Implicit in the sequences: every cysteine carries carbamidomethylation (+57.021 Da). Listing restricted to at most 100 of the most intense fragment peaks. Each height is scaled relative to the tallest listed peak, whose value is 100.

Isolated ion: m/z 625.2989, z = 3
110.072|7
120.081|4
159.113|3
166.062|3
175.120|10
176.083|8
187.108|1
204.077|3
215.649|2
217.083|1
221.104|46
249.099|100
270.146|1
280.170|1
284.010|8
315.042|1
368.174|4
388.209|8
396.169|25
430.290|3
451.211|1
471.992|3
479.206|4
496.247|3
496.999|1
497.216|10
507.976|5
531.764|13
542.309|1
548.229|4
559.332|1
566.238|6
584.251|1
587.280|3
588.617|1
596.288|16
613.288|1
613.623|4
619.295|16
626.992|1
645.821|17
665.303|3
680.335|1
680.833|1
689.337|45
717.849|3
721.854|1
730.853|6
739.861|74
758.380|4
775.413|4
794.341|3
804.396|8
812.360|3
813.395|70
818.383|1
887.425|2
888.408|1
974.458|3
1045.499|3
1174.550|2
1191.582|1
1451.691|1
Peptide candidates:
#1 [-17.0265]-QHFTSVEASESEEVRR: 0.99
Mods: cyclisation to pyroglutamate on the N-terminus
Calculated mass: 1872.8602 Da
Intensity explained: 90%
Source protein: Calpain small subunit 2 (CAPNS2, Q96L46)
Protein's organism: Homo sapiens
Neutral mass: 1872.875 Da
Residues the ladder does not order: Q1-H2, S9-E10, S11-E12, V14-R15
Peak annotations:
y1: 175.120
y3: 430.290
y3^2: 215.649
y4: 559.332
y4^2: 280.170
y6: 775.413
y6^2: 388.209
y8^2: 496.247
y9^2: 531.764
y10^2: 596.288
y11^2: 645.821
y12^2: 689.337
y13^2: 739.861
y14^2: 813.395
b2: 249.099
b3: 396.169
b4: 497.216
b5: 584.251
b7: 812.360
y4-NH3: 542.309
y6-NH3: 758.380
y7-NH3: 887.425
y8-NH3: 974.458
y9-NH3: 1045.499
y10-NH3: 1174.550
y10-H2O^2: 587.280
y12-H2O^2: 680.335
y13-H2O^2: 730.853
y14-H2O^2: 804.396
b4-H2O: 479.206
b5-H2O: 566.238
b6-H2O: 665.303
a2: 221.104
a3: 368.174
prec-H2O^3: 619.295
internal SV-CO: 159.113
internal SV: 187.108
internal SE: 217.083
imm. H: 110.072
imm. F: 120.081
y12-H2O^2 13C: 680.833

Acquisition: The sample comes from Homo sapiens. Fragmentation: HCD.